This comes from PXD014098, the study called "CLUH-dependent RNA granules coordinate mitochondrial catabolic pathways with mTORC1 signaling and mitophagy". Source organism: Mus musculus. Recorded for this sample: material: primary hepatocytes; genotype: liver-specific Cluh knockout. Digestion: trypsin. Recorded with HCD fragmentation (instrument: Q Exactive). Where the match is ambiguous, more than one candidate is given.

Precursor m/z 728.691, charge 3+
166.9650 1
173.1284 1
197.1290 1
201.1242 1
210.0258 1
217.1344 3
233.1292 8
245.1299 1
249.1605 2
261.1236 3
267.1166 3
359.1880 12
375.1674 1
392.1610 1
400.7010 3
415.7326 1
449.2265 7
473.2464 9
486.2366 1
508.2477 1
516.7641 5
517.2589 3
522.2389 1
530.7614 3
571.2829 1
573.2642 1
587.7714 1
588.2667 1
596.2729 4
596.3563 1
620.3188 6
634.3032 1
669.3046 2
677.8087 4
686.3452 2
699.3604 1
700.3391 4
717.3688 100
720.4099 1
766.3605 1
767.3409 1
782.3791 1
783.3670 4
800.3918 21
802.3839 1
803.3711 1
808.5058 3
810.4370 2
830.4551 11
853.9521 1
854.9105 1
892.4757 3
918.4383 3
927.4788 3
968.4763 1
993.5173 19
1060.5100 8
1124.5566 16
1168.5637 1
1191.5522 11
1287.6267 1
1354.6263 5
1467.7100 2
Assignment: KNQDSINPYMYLPFGSGPR [99%]
Mods: none | Molecular formula: C98H146N26O29S | Matched intensity: 85% | Protein's organism: Mus musculus | Neutral mass: 2183.051 Da
Ion assignments:
ion	m/z
SI-CO internal	173.1284
SI internal	201.1242
PF-CO internal	217.1344
PY-CO internal	233.1292
PF internal	245.1299
PY internal	261.1236
y7²⁺	359.1880
NPY internal	375.1674
b7²⁺	400.7010
y8²⁺	415.7326
b8²⁺	449.2265
y5	473.2464
b4	486.2366
b9-NH3²⁺	522.2389
b9²⁺	530.7614
b5	573.2642
b10-NH3²⁺	587.7714
b10²⁺	596.2729
y6	620.3188
b11-NH3²⁺	669.3046
b11²⁺	677.8087
b6	686.3452
y7-H2O	699.3604
y7-NH3	700.3391
y7	717.3688
b7-H2O	782.3791
b7-NH3	783.3670
b7	800.3918
y8	830.4551
y9	993.5173
b9	1060.5100
y10	1124.5566
b10	1191.5522
y11	1287.6267
b11	1354.6263
b12	1467.7100